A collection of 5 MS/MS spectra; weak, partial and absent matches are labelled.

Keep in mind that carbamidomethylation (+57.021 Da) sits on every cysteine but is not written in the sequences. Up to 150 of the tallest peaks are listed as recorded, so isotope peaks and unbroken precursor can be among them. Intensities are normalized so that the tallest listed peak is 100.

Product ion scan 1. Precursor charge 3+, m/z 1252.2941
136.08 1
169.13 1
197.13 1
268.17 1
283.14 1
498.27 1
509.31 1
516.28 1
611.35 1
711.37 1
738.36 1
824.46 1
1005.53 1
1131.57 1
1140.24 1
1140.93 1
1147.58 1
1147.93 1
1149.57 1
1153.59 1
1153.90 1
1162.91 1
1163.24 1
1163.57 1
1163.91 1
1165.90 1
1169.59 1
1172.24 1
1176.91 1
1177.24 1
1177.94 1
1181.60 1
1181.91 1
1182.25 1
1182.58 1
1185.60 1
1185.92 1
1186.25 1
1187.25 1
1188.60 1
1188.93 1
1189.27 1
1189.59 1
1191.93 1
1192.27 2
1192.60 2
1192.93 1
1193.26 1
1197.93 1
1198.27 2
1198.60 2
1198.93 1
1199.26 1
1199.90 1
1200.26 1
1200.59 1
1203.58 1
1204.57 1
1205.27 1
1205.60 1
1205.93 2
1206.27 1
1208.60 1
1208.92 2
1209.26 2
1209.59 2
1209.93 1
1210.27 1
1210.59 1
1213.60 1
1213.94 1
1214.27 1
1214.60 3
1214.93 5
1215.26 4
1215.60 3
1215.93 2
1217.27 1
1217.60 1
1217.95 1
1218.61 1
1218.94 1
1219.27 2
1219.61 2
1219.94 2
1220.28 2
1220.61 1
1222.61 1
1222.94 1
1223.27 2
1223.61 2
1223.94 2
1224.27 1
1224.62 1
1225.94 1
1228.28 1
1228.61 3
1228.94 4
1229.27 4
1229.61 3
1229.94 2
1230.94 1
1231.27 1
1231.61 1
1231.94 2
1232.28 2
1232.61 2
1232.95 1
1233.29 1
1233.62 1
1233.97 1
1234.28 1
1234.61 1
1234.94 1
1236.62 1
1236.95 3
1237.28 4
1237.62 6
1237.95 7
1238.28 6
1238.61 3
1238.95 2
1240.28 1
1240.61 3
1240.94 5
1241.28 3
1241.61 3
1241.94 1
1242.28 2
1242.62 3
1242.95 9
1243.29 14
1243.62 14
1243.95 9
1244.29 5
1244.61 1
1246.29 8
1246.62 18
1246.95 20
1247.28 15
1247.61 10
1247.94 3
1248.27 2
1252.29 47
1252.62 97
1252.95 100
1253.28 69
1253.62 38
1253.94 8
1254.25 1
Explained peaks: none made
Top hit: unidentified

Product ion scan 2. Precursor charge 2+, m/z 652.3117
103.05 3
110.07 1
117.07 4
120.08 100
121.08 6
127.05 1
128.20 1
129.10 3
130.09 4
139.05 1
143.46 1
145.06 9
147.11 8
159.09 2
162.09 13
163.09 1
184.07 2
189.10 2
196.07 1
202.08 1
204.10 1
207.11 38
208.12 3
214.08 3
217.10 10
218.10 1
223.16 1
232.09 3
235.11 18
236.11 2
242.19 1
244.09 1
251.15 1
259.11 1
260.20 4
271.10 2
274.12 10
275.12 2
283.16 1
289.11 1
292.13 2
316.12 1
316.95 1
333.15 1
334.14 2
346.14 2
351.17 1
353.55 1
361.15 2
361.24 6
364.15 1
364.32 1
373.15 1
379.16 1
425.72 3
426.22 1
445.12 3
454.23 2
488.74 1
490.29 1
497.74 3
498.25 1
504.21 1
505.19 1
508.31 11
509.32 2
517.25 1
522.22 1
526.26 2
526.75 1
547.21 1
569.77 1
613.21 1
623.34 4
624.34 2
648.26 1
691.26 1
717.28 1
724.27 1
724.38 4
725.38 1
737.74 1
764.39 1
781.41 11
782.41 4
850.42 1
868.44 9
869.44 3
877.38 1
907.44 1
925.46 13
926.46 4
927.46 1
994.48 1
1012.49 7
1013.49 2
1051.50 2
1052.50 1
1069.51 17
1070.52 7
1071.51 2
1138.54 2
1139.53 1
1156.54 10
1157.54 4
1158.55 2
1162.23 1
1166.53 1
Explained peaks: none made
Top hit: unknown

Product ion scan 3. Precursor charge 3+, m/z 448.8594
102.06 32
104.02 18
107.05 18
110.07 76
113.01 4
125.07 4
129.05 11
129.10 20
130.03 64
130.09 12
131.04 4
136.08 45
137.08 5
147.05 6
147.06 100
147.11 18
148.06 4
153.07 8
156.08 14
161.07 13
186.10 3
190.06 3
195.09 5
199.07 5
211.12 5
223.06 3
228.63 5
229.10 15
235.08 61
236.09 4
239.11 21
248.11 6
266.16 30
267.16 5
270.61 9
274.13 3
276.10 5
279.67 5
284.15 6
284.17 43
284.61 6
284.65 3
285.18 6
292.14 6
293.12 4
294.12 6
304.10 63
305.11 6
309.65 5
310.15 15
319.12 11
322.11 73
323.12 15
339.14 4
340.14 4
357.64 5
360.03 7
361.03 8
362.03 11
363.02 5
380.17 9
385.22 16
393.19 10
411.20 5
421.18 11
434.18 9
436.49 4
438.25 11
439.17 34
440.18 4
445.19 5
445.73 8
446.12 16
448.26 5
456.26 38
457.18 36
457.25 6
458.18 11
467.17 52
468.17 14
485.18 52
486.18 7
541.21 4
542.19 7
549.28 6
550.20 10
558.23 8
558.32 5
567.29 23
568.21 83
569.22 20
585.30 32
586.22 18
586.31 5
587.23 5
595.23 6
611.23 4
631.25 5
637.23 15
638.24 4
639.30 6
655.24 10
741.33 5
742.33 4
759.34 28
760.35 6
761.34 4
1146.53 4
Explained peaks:
147.06: y1
229.10: y3^2+
380.17: b6^2+
129.10: y1-18
310.15: y2-18
102.06: a1
199.07: a2
550.20: b9-98^2+ or y8-18^2+
104.02: imm M
Top hit: EPFMPREET[Phospho]K via the M+1 peak
Conf.: highly likely
Elemental formula: C55H87N14O21PS
Order not shown by the fragments: E1-R6, E8-T9

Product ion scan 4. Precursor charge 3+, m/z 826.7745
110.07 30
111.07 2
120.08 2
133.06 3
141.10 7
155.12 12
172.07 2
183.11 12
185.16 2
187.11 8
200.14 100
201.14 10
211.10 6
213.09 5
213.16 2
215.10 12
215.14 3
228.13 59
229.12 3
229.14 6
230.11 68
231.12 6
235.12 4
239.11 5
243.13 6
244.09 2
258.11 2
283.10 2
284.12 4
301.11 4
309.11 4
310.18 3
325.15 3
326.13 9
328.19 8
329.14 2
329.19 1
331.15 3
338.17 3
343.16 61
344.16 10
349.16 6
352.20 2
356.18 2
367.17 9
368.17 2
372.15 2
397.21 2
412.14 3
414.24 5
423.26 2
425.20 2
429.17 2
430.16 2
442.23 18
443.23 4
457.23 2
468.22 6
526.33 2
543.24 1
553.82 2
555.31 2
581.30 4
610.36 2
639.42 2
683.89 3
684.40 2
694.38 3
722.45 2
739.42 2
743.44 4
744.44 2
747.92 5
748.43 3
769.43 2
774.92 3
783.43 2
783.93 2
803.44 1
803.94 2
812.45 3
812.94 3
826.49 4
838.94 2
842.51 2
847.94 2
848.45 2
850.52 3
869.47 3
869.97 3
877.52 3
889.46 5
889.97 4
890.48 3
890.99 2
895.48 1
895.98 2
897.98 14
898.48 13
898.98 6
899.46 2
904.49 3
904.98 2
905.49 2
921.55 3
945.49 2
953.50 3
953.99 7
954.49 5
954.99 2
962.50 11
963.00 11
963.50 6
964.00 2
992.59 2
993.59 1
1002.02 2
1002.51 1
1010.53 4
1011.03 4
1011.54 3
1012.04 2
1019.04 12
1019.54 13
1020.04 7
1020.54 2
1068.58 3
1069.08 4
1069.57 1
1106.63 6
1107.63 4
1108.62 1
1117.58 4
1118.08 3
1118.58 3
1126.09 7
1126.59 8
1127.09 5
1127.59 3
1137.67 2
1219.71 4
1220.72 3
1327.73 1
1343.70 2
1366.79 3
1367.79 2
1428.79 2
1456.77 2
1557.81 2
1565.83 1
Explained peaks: none made
Top hit: none found

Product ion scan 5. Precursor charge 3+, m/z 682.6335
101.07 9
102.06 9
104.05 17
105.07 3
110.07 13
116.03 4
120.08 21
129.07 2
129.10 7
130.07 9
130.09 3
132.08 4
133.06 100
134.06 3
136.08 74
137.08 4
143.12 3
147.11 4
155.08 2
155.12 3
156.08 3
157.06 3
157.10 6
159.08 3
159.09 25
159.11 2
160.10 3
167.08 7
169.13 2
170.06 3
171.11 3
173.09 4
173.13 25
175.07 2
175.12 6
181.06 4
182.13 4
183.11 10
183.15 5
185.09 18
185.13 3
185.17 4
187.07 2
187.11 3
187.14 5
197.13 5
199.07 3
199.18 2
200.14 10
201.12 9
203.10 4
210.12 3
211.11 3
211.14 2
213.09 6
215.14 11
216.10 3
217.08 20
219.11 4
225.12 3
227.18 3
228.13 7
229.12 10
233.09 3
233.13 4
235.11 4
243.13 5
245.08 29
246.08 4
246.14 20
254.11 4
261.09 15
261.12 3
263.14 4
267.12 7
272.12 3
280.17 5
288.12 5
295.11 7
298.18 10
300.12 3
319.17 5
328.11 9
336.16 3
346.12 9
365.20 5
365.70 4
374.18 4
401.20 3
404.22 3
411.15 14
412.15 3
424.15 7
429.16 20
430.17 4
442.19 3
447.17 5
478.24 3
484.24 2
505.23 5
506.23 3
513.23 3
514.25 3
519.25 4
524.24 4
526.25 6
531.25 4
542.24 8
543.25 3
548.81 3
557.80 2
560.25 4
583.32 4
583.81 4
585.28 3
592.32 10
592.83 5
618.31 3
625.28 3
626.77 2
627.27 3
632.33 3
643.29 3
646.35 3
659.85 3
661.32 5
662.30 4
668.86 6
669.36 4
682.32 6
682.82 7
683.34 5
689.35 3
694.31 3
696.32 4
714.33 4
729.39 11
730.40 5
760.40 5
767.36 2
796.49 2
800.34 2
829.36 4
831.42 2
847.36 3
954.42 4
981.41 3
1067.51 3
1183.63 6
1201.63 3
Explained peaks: none made
Top hit: no confident match

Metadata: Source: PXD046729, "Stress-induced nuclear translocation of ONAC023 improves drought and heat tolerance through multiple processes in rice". The sample was obtained from Oryza sativa. The study asks how the rice NAC transcription factor ONAC023 is moved into the nucleus under drought and heat stress. Anti-FLAG immunoprecipitation followed by mass spectrometry was done on seedlings of a line overexpressing FLAG-tagged ONAC023 and on wild-type seedlings, after drought or heat stress, in two repeats, to find interacting proteins. The mass spectrometer was LTQ Orbitrap Velos. Expect fragment mass errors of up to 0.5 m/z.